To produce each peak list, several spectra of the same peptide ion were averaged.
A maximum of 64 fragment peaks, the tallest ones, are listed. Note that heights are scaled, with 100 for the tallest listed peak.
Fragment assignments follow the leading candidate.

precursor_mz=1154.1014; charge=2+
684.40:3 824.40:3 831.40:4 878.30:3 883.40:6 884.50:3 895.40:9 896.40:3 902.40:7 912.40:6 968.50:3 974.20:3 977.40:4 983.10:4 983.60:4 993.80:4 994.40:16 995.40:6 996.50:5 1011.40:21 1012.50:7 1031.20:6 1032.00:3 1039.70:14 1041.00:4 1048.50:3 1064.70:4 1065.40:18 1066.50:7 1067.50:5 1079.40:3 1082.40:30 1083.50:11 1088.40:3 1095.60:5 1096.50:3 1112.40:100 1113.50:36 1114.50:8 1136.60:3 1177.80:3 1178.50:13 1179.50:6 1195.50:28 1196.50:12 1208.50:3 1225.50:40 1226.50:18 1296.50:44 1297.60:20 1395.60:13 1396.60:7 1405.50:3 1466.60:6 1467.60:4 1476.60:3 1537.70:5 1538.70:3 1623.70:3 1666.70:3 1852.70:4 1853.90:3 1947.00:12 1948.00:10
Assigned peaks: 824.40: b7-NH3, 895.40: b8-NH3, 896.40: b8-NH3 M+1, 902.40: y8, 912.40: b8, 994.40: b9-NH3, 995.40: b9-NH3 M+1, 1011.40: b9, 1012.50: b9 M+1, 1039.70: b19^2, 1065.40: b10-NH3, 1066.50: b10-NH3 M+1, 1082.40: b10, 1083.50: b10 M+1, 1112.40: y10, 1113.50: y10 M+1, 1178.50: b11-NH3, 1179.50: b11-NH3 M+1, 1195.50: b11, 1196.50: b11 M+1, 1208.50: y11-NH3, 1225.50: y11, 1226.50: y11 M+1, 1296.50: y12, 1297.60: y12 M+1, 1395.60: y13, 1396.60: y13 M+1, 1466.60: y14, 1467.60: y14 M+1, 1476.60: b14, 1537.70: y15, 1538.70: y15 M+1, 1623.70: b15, 1666.70: y16, 1947.00: b18, 1948.00: b18 M+1
Peptide call: NLNIWEAAVALPLAFHSVMPN (confidence 99%)
Calculated monoisotopic mass: 2306.1882 Da

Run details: Sample from Gallus gallus. Fragmentation technique: CID. Fragment masses are of low resolution, good to about 0.5 m/z.